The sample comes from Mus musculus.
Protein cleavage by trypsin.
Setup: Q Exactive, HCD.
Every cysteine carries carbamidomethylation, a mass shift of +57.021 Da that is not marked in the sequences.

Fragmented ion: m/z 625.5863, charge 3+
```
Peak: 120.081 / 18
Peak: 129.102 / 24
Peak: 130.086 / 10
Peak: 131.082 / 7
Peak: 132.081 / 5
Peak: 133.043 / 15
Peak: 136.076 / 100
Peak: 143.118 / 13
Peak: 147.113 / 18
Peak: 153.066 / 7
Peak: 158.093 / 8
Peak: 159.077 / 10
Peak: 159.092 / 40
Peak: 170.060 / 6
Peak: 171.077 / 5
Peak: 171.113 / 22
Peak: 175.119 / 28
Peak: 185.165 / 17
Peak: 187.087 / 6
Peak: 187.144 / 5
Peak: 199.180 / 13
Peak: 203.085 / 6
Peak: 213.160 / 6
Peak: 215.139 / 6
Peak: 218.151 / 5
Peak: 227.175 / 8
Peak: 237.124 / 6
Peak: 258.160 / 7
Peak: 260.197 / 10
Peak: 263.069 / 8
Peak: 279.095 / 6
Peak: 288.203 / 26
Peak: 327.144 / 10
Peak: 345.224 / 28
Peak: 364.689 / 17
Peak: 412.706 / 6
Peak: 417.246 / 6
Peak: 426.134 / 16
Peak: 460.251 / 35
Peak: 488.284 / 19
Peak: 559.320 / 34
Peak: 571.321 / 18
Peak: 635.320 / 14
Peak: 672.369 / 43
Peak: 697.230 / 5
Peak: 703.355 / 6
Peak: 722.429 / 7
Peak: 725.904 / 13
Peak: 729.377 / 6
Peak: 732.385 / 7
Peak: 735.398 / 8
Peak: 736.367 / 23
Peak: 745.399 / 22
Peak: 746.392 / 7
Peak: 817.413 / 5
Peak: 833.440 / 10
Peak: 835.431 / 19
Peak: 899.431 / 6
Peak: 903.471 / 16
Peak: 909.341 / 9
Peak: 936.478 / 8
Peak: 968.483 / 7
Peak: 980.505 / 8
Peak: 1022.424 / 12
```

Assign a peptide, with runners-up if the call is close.
1. YDM(+15.99)MGTCTYTM(+15.99)AELR | high
2. YDMM(+15.99)GTCTYTM(+15.99)AELR | very low
The peaks do not settle the modification site.

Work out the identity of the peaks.
133.04,immonium C(cam)
136.08,immonium Y
158.09,y1-17
175.12,y1
279.10,b2
288.20,y2
417.25,y3
426.13,b3
488.28,y4
571.32,y5-64
635.32,y5
672.37,y6-64
697.23,b6-18
736.37,y6
835.43,y7-64
899.43,y7
936.48,y8-64

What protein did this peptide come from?
Mucin-2 (Fcgbpl1, E9PVG8), residues 72 to 86.

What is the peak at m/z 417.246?
Ion y3 is the peak at m/z 417.246: the last 3 residues (ELR), charge 1+.

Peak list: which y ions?
y1, y2, y3, y4, y5, y6 and y7.

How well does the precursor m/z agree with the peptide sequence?
Referenced to the computed m/z of 625.5858, the error is +0.8 ppm.